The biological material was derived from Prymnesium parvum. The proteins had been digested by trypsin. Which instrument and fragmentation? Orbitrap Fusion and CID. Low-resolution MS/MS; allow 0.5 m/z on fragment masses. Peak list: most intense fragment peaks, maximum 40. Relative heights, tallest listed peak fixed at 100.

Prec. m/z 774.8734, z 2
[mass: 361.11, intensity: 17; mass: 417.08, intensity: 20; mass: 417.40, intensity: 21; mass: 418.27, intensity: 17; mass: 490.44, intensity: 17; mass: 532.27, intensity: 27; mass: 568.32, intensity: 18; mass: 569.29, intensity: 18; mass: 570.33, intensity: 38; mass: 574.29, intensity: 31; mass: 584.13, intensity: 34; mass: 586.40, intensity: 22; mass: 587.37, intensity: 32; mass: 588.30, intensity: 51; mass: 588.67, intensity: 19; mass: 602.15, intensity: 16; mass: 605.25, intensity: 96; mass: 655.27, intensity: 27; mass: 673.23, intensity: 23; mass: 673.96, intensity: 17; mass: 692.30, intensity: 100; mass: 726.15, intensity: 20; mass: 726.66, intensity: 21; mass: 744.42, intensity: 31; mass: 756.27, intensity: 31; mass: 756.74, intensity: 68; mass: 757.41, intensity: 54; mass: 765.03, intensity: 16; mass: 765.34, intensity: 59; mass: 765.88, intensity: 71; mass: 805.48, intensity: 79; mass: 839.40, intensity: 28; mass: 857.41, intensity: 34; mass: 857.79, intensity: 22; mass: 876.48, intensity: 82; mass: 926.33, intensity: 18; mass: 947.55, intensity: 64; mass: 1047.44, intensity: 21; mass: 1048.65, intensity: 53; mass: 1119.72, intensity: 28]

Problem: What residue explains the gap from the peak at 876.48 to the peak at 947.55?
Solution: The observed gap, 71.07, agrees with the residue mass of alanine (A), 71.04.

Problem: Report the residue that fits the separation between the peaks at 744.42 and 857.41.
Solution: The separation is 112.99, consistent with leucine or isoleucine (L/I) at residue mass 113.08.

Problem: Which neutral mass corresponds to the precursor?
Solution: 1547.732 Da. Working: subtract the proton mass 1.00728 from the m/z, then multiply by 2.

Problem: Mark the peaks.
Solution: 361.11 -> y3, 490.44 -> y4, 602.15 -> b7, 605.25 -> y5, 655.27 -> b8-H2O, 673.23 -> b8, 692.30 -> y6, 744.42 -> b9, 765.88 -> p-H2O++, 805.48 -> y7, 839.40 -> b10-H2O, 857.41 -> b10, 876.48 -> y8, 947.55 -> y9, 1048.65 -> y10, 1119.72 -> y11

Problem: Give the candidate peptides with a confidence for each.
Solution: TDAAAATAALSDESVR 99%

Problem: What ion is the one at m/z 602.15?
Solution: The peak at m/z 602.15 is the ion b7, which here means the first 7 residues (TDAAAAT), charge 1+.

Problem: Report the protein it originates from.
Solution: Uncharacterized protein (AB1Y20_007675, A0AB34IW25), residues 1350 to 1365.

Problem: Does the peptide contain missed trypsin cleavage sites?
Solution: None.

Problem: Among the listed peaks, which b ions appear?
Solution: b7, b8, b9 and b10.